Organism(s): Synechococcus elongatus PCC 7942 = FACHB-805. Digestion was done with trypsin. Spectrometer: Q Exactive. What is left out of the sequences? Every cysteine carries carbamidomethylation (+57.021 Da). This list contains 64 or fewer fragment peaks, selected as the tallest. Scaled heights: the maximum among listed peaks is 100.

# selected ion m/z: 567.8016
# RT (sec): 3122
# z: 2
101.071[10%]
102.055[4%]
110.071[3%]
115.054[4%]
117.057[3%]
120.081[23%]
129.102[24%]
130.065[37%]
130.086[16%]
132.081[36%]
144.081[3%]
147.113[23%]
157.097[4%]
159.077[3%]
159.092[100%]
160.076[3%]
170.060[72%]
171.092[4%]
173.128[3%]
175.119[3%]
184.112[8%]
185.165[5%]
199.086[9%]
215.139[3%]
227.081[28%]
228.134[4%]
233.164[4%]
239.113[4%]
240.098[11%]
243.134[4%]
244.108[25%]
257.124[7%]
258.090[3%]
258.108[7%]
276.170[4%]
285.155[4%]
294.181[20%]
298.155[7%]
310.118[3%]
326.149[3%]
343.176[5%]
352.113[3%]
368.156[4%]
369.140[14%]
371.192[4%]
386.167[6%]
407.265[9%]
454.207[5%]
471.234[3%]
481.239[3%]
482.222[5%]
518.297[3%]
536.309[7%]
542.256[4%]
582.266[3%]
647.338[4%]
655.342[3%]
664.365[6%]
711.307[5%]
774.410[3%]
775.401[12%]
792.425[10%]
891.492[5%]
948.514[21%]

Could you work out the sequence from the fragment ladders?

Neutral precursor mass: 1133.589 Da, from m/z 567.8016 at charge 2+.

Reading from the C-terminal end, the y series starts at water plus a proton (19.018):
y1 147.113: +128.095 = K
y2 294.181: +147.068 = F
y3 407.265: +113.084 = L/I
y4 536.309: +129.044 = E
y5 664.365: +128.056 = Q
y6 792.425: +128.060 = Q
y7 891.492: +99.067 = V
y8 948.514: +57.022 = G
Whole peptide (MH+) minus the last y ion: 186.08 = W

The b ions, taken from the N-terminus, build up from a proton (1.007):
b2 244.108: +243.101 = perhaps D + Q, or E + N, or G + W (order unknown)
b3 343.176: +99.068 = V
b4 471.234: +128.058 = Q

Record: peptide WGVQQELFK, matched; mass 1133.587 Da, calculated. Note that the steps do not separate L from I.

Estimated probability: 99%
What each peak is:
101.07 immonium Q
102.06 immonium E
120.08 immonium F
129.10 y1-18
130.09 y1-17
147.11 y1
157.10 GV internal
159.09 immonium W
215.14 EL-28 internal
228.13 VQ internal
240.10 QE-18 internal
243.13 EL internal
244.11 b2
257.12 QQ internal
258.11 QE internal
276.17 y2-18
285.16 GVQ internal
294.18 y2
343.18 b3
368.16 QQE-18 internal
371.19 QEL internal
386.17 QQE internal
407.27 y3
454.21 b4-17
471.23 b4
518.30 y4-18
536.31 y4
582.27 b5-17
647.34 y5-17
664.37 y5
711.31 b6-17
774.41 y6-18
775.40 y6-17
792.43 y6
891.49 y7
948.51 y8